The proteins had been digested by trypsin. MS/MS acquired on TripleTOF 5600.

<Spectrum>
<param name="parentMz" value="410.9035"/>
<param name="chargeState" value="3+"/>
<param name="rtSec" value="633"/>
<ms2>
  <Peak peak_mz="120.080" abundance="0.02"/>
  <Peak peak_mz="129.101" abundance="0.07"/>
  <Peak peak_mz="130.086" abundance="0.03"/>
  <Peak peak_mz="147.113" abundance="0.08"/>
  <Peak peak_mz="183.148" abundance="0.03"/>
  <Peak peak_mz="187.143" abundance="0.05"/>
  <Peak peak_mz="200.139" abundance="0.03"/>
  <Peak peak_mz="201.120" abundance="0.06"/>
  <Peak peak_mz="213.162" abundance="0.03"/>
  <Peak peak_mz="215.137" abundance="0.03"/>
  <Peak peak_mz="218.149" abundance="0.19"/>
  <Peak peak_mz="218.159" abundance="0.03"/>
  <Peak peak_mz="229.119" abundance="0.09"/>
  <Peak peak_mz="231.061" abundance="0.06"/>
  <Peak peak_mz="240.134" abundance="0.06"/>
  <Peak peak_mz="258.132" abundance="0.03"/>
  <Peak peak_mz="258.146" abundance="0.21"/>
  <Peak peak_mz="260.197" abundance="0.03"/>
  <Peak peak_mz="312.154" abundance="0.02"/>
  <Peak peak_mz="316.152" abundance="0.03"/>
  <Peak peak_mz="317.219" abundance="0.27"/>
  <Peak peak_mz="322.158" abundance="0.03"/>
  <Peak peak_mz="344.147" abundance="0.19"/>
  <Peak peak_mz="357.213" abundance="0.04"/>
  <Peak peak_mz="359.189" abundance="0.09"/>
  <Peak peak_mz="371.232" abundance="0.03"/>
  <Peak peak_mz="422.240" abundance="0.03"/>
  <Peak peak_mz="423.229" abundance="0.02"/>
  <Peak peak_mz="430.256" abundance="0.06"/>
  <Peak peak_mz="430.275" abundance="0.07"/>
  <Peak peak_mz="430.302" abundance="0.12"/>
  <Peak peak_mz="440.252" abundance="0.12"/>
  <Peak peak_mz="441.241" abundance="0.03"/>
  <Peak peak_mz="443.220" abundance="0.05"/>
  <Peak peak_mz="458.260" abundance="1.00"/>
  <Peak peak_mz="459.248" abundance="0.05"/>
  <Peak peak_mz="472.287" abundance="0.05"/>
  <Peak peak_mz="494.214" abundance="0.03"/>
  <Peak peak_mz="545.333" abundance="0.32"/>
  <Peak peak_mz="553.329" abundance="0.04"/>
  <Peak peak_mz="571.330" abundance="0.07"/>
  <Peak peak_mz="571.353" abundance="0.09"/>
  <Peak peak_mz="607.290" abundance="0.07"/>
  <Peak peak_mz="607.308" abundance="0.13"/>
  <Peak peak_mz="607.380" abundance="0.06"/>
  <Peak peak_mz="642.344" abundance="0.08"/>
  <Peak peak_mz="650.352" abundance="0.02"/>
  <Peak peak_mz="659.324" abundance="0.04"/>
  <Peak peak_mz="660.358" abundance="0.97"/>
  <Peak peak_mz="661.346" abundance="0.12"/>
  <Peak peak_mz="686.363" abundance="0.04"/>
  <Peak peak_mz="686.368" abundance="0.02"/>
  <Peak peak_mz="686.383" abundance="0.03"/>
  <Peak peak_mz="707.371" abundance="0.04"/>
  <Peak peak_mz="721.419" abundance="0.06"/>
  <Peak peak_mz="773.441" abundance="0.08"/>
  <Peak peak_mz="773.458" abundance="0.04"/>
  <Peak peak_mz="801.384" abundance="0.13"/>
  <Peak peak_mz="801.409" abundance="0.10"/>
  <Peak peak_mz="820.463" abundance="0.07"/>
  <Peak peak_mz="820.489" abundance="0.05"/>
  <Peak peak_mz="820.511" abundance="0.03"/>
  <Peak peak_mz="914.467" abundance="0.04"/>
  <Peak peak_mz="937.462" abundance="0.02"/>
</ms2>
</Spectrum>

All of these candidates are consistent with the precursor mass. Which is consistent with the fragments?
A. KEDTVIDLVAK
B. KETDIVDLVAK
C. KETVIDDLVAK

Answer C: KETVIDDLVAK.

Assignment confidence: confident, 99%
Fragment ions:
129.101: y1-H2O
130.086: y1-NH3
147.113: y1
200.139: y2-H2O
201.120: y2-NH3
218.149: y2
229.119: internal-ID
231.061: internal-DD
240.134: b2-H2O
258.146: b2
317.219: y3
344.147: internal-IDD
359.189: b3
430.302: y4
440.252: b4-H2O
441.241: b4-NH3
458.260: b4
545.333: y5
553.329: b5-H2O
571.353: b5
642.344: y6-H2O
660.358: y6
686.368: b6
773.441: y7
801.409: b7
914.467: b8